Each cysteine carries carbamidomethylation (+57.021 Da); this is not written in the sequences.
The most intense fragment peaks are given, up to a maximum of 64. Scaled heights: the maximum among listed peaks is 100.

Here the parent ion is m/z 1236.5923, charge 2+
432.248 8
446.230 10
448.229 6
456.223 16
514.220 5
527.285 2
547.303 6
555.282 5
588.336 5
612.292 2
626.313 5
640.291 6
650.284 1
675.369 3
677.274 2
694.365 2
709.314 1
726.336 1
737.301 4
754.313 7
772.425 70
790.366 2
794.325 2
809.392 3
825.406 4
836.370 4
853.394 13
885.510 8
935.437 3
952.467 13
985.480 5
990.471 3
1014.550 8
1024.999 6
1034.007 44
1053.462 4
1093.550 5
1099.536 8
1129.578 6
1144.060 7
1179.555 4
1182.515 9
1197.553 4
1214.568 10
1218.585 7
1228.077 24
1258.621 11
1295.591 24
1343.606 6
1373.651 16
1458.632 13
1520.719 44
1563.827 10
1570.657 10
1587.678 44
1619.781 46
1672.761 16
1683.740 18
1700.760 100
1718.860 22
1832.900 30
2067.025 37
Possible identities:
1) NAGYPHNVVFDEDEIPSGVDVAK [99%]
Formula: C109H162N28O38
Theoretical neutral mass: 2471.1605 Da
Mass error: +3.9 ppm
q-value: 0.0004
Protein: Plastocyanin major isoform, chloroplastic (DRT112, P42699)
Position in protein: 100-122
Observed mass: 2471.170 Da
Peptide ends: one end was not made by the enzyme
Residues whose order the peaks leave open: N1-A2, G3-Y4, G18-V19, D20-K23
Peak annotations: y4 = 432.248, int(PHNV) = 448.229, int(PHNVV) = 547.303, int(PSGVDV) = 555.282, y6 = 588.336, a6 = 612.292, b6 = 640.291, y7 = 675.369, int(PHNVVF) = 694.365, b7-NH3 = 737.301, y8 = 772.425, a8 = 825.406, b8-NH3 = 836.370, b8 = 853.394, y9 = 885.510, b9-NH3 = 935.437, b9 = 952.467, y18²⁺ = 985.480, y10 = 1014.550, y19-H2O²⁺ = 1024.999, y19²⁺ = 1034.007, b10 = 1099.536, y11 = 1129.578, y21²⁺ = 1144.060, b11 = 1214.568, p-NH3²⁺ = 1228.077, y12 = 1258.621, b12 = 1343.606, y13 = 1373.651, b13 = 1458.632, y14 = 1520.719, b14-NH3 = 1570.657, b14 = 1587.678, y15 = 1619.781, a15 = 1672.761, b15-NH3 = 1683.740, b15 = 1700.760, y16 = 1718.860, y17 = 1832.900, y19 = 2067.025

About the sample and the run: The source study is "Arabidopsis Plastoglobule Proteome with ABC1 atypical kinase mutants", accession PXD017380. The biological source of the sample is Arabidopsis thaliana. The proteins underwent trypsin digestion. Mass spectrometer used: Q Exactive.